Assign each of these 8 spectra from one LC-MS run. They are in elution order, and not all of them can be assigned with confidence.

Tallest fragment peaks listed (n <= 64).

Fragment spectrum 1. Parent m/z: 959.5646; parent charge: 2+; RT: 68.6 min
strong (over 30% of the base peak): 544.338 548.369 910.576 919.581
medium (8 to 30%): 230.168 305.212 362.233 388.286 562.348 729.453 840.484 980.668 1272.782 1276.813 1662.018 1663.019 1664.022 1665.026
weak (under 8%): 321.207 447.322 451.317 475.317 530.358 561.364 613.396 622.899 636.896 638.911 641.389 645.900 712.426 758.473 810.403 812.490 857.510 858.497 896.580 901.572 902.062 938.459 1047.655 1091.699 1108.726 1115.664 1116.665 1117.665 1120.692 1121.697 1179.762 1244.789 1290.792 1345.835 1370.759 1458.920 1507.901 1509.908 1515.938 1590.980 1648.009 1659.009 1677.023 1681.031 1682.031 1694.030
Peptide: [TMTpro]-GLS[Phospho]PAQK[TMTpro]PK[TMTpro] - 99%
Identified fragments: prec-H3PO4²⁺ 910.576, y2 548.369, b3-H3PO4 544.338, y6 1276.813, b7-H3PO4 1272.782, whole tag 305.212, y3 980.668, int PAQK[TMTpro] 729.453, b6-H3PO4 840.484, b1 362.233, b2 475.317, b7-H3PO4²⁺ 636.896, y6²⁺ 638.911, y4 1108.726, b5-H3PO4 712.426, a2 447.322, y1 451.317, b4-H3PO4 641.389, y2-H2O 530.358, y4-NH3 1091.699, y7-H3PO4 1345.835, b6 938.459, y5 1179.762, y8-H3PO4 1458.920, b5 810.403, b7 1370.759, int QK[TMTpro] 561.364

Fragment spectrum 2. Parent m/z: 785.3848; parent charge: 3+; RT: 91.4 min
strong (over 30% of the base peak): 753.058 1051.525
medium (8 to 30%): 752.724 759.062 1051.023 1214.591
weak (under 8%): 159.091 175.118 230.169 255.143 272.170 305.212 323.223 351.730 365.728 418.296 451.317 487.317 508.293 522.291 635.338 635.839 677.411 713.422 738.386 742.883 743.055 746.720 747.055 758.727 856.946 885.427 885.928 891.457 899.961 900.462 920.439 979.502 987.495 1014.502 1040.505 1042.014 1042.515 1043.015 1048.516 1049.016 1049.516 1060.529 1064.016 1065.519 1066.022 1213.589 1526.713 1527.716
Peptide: [TMTpro]-LS[Phospho]SRPSEPETNLNSWPR - 95%
Identified fragments: prec-H3PO4³⁺ 752.724, y10 M+1 1214.591, b4-H3PO4²⁺ 365.728, y10 1213.589, y13 M+1 1527.716, y15²⁺ M+1 885.928, y13 1526.713, b2-H3PO4 487.317, b7-H3PO4²⁺ 522.291, y2-NH3 255.143, y15²⁺ 885.427, y2 272.170, y8 987.495, b14-H3PO4²⁺ M+1 900.462, immonium W 159.091, y1 175.118, b1 418.296, b14-H3PO4²⁺ 899.961, b11-H3PO4²⁺ 742.883, whole tag 305.212, b9-H3PO4²⁺ M+1 635.839, b9-H3PO4²⁺ 635.338

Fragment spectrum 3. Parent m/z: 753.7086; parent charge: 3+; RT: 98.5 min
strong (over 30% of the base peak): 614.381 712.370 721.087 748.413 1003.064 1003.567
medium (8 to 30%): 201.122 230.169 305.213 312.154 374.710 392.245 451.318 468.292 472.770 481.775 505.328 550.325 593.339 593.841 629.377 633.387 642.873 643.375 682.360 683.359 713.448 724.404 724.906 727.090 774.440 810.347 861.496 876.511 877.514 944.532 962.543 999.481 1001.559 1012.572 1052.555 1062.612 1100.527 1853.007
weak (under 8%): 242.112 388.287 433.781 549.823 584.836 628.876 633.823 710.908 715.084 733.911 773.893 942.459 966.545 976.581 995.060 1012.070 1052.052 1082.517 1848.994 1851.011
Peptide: [TMTpro]-SIQDLTVTGTEPGQVSS[Phospho]R - 95%
Identified fragments: b4 748.413, y7-H3PO4 712.370, b6-H2O 944.532, y7 810.347, b3 633.387, b2 505.328, b5 861.496, b6 962.543, y11-H3PO4 1100.527, y10-H3PO4 999.481, b1 392.245, whole tag 305.213, y9-H3PO4 942.459

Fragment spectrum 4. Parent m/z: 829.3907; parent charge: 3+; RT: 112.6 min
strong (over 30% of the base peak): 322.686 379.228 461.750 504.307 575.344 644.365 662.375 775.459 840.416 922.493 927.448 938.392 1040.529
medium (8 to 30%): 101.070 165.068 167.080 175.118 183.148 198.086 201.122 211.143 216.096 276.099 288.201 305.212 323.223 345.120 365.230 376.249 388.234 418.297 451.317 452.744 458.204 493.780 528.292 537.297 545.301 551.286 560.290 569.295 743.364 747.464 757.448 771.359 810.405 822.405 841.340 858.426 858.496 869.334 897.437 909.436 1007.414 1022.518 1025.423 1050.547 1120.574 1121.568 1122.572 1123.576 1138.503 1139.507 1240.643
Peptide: [TMTpro]-AQASLM[Oxidation]QSLLSPS[Phospho]ETSS[Phospho]LR - 20%; [TMTpro]-AQASLM[Oxidation]QSLLSPS[Phospho]ETS[Phospho]SLR - 15%; [TMTpro]-AQASLM[Oxidation]QSLLSPS[Phospho]ET[Phospho]SSLR - 15%; [TMTpro]-AQASLM[Oxidation]QSLLS[Phospho]PSETSS[Phospho]LR - 15%
The fragments leave the site open.
Identified fragments for the leading candidate: b5 775.459, b4 662.375, b3 575.344, b6 922.493, b4-H2O 644.365, y8-H3PO4 938.392, b2 504.307, y2 288.201, b5-H2O 757.448, b1 376.249, y1 175.118, y9-H3PO4 1025.423, whole tag 305.212, b6-CH4SO 858.496, y10-H3PO4 M+1 1139.507, y10-H3PO4 1138.503, immonium Q 101.070, b7 1050.547, y5-H3PO4 545.301, y7-H3PO4 841.340, a5 747.464

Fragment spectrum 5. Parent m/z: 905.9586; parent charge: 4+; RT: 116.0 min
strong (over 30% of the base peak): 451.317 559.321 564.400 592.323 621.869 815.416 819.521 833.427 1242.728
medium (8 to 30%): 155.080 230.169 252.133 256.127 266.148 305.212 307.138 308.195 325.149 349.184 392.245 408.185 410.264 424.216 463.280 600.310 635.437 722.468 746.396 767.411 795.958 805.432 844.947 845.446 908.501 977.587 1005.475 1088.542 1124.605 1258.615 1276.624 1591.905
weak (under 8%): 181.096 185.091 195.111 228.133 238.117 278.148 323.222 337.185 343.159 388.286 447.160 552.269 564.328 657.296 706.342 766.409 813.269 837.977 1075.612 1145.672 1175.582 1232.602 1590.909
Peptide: [TMTpro]-SAEPGSPGTSTPPLPAT[Phospho]PPAT[Phospho]PPAASPSALK[TMTpro] - 80%; [TMTpro]-SAEPGSPGTST[Phospho]PPLPATPPAT[Phospho]PPAASPSALK[TMTpro] - 5%
The fragments leave the site open.
Identified fragments for the leading candidate: b6 833.427, b3 592.323, y1 451.317, y5 819.521, y10 1242.728, b6-H2O 815.416, y10²⁺ 621.869, y2 564.400, int PGT 256.127, b11 1276.624, y5²⁺ 410.264, y14-H3PO4²⁺ 795.958, y3 635.437, a6 805.432, y4 722.468, int PPL 308.195, b5 746.396, b11-H2O 1258.615, int PPAAS 424.216, y7 977.587, y14²⁺ M+1 845.446, y14-H3PO4 M+1 1591.905, whole tag 305.212, int PPA 266.148, y14²⁺ 844.947, b1 392.245, b9 1088.542, b2 463.280, int PG 155.080, int PGT-H2O 238.117, b10 1175.582, a3 564.328, y9 1145.672, int SPGT 343.159, int SP 185.091, int PAT[Phospho]P 447.160, int PP 195.111, int PPLPAT[Phospho] 657.296, int PPAA 337.185, y14-H3PO4 1590.909

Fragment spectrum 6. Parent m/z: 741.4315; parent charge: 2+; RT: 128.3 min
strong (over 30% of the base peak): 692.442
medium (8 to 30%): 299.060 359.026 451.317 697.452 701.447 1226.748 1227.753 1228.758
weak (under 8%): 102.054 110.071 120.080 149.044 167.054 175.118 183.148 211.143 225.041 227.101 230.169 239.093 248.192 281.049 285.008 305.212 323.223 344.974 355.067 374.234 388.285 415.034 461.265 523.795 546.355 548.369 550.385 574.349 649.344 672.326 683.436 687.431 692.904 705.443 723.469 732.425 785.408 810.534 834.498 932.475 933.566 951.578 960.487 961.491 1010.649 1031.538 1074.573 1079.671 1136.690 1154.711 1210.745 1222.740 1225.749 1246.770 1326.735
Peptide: [TMTpro]-S[Phospho]SLLFVK[TMTpro] - 98%
Identified fragments: prec-H3PO4²⁺ 692.442, y1 451.317, y3 697.452, b4-H3PO4 687.431, y2 550.385, b5-H3PO4 834.498, b6-H3PO4 933.566, whole tag 305.212, y4 810.534, b3-H3PO4 574.349, y6 1010.649, b4 785.408, b2-H3PO4 461.265, prec-H2O²⁺ 732.425, immonium F 120.080, b5 932.475, b3 672.326, b6 1031.538

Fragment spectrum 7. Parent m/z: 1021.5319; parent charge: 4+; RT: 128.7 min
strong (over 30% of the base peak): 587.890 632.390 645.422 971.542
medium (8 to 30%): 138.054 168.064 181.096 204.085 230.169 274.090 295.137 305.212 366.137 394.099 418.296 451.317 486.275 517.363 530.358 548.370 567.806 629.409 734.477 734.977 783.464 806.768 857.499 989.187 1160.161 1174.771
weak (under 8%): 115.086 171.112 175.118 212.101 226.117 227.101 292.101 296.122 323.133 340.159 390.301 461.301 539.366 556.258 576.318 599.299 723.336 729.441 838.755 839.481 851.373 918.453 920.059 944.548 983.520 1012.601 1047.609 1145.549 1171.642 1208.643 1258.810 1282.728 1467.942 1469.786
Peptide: [TMTpro]-LVDPQNPTLGETPES[Phospho]PSLEEPLT[Phospho]PK[TMTpro]PPK[TMTpro] - 55%; [TMTpro]-LVDPQNPTLGETPESPS[Phospho]LEEPLT[Phospho]PK[TMTpro]PPK[TMTpro] - 25%; [TMTpro]-LVDPQNPTLGET[Phospho]PESPSLEEPLT[Phospho]PK[TMTpro]PPK[TMTpro] - 10%
The fragments leave the site open.
Identified fragments for the leading candidate: b3 632.390, y3 645.422, b6 971.542, y5²⁺ 587.890, y1 451.317, b5 857.499, b1 418.296, y5 1174.771, y8²⁺ 783.464, y8-H3PO4²⁺ M+1 734.977, b2 517.363, y6-H3PO4²⁺ 629.409, y8-H3PO4²⁺ 734.477, y2 548.370, whole tag 305.212, int PES[Phospho] 394.099, y2-H2O 530.358, b5-H2O 839.481, int PQ 226.117, y8-H3PO4 1467.942, int PE 227.101, int NP 212.101, b9 1282.728, int LG 171.112, y11-H3PO4²⁺ 920.059, a1 390.301, int PQN 340.159, int PTLGET 599.299, y4²⁺ 539.366, y16-H3PO4²⁺ 1208.643, b4 729.441, int PSLEE 556.258, y16³⁺ 838.755

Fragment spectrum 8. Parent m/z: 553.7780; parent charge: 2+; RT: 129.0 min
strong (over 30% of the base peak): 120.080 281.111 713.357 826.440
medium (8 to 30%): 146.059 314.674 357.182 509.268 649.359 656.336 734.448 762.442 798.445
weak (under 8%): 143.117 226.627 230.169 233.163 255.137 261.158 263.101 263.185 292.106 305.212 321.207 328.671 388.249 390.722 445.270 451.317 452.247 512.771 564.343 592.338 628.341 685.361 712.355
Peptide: [TMTpro]-M[Oxidation]GFGLFD - 99%
Identified fragments: immonium F 120.080, b4 713.357, b5 826.440, y2 281.111, b4-CH4SO 649.359, a5 798.445, b5-CH4SO 762.442, b3 656.336, b2 509.268, b1 452.247, b3-CH4SO 592.338, a3 628.341, int LF-CO 233.163, b2-CH4SO 445.270, int LF 261.158, y2-H2O 263.101, whole tag 305.212, a4 685.361

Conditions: TMT-labelled peptides enriched for phosphopeptides (pS/pT/pY), fractionated, analysed by LC-MS with a 180 min gradient. Sample details: fraction: 7. Digest: trypsin. Tandem mass spectra were obtained by HCD.